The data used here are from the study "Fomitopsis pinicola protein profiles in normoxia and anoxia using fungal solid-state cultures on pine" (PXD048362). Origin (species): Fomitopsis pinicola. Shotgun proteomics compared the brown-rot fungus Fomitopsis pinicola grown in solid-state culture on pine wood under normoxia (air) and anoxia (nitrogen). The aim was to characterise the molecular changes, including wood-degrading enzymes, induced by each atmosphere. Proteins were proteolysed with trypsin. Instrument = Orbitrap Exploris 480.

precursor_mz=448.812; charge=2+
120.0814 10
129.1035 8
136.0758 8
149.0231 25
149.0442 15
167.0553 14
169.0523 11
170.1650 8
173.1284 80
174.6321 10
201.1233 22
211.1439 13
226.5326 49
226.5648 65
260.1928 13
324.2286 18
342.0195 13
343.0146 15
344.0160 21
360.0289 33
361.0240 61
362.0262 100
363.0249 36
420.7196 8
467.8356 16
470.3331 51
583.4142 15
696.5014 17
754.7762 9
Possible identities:
1. SLIIPLIK	99%
PTMs: none
Calculated monoisotopic mass: 895.6106 Da
Explained intensity: 28%
Cleavages seen: 3 of 7
Measured neutral mass: 895.609 Da
Order not shown by the fragments: S1-L2, P5-K8
Fragment assignments: {"470.3331": "y4", "583.4142": "y5 +I", "696.5014": "y6 +I", "201.1233": "b2 +SL", "129.1035": "y1-H2O", "173.1284": "a2", "324.2286": "int. IIP"}